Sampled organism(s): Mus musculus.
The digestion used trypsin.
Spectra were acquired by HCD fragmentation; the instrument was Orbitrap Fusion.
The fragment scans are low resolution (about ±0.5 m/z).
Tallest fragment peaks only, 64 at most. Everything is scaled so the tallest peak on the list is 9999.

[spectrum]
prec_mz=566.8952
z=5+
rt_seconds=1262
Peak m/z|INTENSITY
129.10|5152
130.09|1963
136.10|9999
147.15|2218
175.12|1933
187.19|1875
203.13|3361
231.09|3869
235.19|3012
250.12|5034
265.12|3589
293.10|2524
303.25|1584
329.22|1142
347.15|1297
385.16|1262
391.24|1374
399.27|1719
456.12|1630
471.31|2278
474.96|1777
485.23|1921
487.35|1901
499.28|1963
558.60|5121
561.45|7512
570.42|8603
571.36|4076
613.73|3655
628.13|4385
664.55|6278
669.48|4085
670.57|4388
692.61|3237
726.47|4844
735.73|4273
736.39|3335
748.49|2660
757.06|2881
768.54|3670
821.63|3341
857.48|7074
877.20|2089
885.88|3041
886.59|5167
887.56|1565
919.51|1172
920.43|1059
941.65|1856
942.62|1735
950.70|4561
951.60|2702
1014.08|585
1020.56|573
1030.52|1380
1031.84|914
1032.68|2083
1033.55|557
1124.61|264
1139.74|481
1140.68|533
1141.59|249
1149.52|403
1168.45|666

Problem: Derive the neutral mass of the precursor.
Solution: 2829.440 Da, the result of (m/z minus 1.00728) times 5.

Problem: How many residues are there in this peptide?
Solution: It has 24 residues.

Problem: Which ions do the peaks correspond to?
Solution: 147.15 -> y1 +K; 347.15 -> y3 +EA; 1139.74 -> y10; 692.61 -> y12 2+ +ED; 757.06 -> y13 2+ +E; 821.63 -> y14 2+ +E; 885.88 -> y15 2+ +E; 950.70 -> y16 2+ +E; 1031.84 -> y17 2+ +Y; 471.31 -> b4; 570.42 -> b5 +V; 669.48 -> b6 +V; 768.54 -> b7 +V; 385.16 -> b7 2+; 129.10 -> y1-H2O; 329.22 -> y3-H2O; 877.20 -> y15-H2O 2+; 941.65 -> y16-H2O 2+; 136.10 -> immonium Y; 571.36 -> b5 13C

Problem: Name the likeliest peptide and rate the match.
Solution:
#1 KTLQVVVYEEEEEDGTLKQHKEAK: 0.99

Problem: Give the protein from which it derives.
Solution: Sickle tail protein (Skt, A2AQ25), residues 1600 to 1623; number of other genes with the same peptide: 1.

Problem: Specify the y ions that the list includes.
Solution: y1, y3, y10, y12, y13, y14, y15, y16 and y17.

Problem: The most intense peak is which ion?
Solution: m/z 136.10 is assigned as immonium Y, that is, the immonium ion of tyrosine.

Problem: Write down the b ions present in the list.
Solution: b4, b5, b6 and b7.